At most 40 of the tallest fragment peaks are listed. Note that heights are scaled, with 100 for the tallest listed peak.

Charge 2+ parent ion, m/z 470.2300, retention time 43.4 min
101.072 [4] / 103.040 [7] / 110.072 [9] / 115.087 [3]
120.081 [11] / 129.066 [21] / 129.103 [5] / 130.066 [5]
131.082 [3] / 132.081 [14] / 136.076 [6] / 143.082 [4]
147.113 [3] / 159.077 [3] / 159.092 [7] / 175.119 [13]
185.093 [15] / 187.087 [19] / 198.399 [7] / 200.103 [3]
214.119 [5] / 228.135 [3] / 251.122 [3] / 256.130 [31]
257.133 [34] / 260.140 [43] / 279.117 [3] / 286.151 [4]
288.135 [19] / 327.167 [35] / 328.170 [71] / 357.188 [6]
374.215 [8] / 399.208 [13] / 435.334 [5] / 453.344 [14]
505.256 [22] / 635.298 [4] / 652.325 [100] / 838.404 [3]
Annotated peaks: {"175.12": "y1", "374.22": "y3", "505.26": "y4", "652.33": "y5", "838.40": "y6", "288.14": "b2", "286.15": "y2-NH3", "357.19": "y3-NH3", "635.30": "y5-NH3", "260.14": "a2", "200.10": "int. AQ", "251.12": "int. FM-CO", "279.12": "int. FM", "101.07": "Q immonium", "120.08": "F immonium", "159.09": "W immonium"}
Peptide call: TWFMAQR (99%)
Elemental formula: C43H62N12O10S
Error: +2.3 ppm
Matched intensity: 43%
Bonds covered: 5 of 6
Neutral mass: 938.445 Da

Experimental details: The sample derives from Homo sapiens. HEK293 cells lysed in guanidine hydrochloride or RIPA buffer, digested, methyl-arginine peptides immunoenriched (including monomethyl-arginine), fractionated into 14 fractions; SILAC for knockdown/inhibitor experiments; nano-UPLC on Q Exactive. Experimental condition: strain: HEK293; material: cells; fraction: 08. The peptides come from proteins digested with trypsin. Fragmented using HCD.